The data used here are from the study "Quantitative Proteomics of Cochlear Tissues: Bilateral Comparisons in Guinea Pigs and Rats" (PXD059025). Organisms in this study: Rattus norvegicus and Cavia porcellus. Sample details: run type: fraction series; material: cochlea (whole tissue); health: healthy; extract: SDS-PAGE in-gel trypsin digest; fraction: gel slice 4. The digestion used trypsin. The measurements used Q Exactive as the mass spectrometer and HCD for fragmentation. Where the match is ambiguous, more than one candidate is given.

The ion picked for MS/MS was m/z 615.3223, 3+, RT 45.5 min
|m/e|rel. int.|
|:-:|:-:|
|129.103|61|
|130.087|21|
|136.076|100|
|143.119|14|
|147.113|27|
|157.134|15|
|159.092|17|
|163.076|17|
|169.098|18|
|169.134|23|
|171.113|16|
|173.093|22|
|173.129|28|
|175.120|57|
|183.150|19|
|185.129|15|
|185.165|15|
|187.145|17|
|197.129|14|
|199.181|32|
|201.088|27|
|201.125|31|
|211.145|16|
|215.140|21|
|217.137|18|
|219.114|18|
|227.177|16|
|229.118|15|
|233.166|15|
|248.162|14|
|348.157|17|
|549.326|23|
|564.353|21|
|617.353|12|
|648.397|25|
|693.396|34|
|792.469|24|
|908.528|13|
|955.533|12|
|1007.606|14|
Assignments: 175.120 y1 +R | 564.353 y4 +YLI | 693.396 y5 +E | 792.469 y6 +V | 955.533 y7 +Y | 136.076 Y immonium | 159.092 W immonium
Peptide: QWVSGPAYYVEYLIR
Match confidence: fairly high, 90%
Chemical formula: C89H126N20O23 | Theoretical neutral mass: 1842.9305 Da | Error: +7.9 ppm | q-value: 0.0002 | Precursor neutral mass: 1842.945 Da | Order not fixed by the main ion series: Q1-Y8, Y12-I14